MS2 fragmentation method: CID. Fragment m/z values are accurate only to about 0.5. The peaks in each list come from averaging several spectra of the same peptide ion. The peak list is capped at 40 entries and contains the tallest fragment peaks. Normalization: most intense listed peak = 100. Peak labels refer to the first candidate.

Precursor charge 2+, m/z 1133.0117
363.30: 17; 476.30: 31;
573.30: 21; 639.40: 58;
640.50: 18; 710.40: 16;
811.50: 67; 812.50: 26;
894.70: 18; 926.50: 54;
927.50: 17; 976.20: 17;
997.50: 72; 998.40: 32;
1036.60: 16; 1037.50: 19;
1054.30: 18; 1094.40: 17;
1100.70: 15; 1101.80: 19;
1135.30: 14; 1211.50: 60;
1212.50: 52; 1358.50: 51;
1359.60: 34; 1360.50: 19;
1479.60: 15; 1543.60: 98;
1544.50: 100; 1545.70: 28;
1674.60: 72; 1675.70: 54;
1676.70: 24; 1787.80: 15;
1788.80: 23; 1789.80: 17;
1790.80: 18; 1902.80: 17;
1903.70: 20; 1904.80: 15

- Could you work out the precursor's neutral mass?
  The value is 2264.009 Da, the product of (m/z − 1.00728) and 2.

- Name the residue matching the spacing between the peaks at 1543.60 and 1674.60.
  Observed 131.00, residue mass 131.04, matched to methionine (M).

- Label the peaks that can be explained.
  y3 363.30 | y4 476.30 | y5 639.40 | y6 710.40 | y7 811.50 | y8 926.50 | y9 997.50 | y11 1211.50 | y12 1358.50 | y14 1543.60 | y15 1674.60 | y16 1787.80 | y16++ 894.70 | y17++ 976.20 | b9 1054.30 | b17 1902.80 | y10-H2O 1094.40 | b5-H2O 573.30 | b9-H2O 1036.60 | b9-NH3 1037.50 | b10-H2O 1135.30 | y5 isotope 640.50 | y7 isotope 812.50 | y8 isotope 927.50 | y9 isotope 998.40 | y11 isotope 1212.50 | y12 isotope 1359.60 | y14 isotope 1544.50 | y15 isotope 1675.70 | b17 isotope 1903.70

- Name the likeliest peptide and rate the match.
  ENAYLMGQM(+15.99)VDADTAYITSR
How sure: confident
Not ruled out: none

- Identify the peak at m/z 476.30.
  Ion: y4. m/z: 476.30. Corresponds to the last 4 residues (ITSR), charge 1+.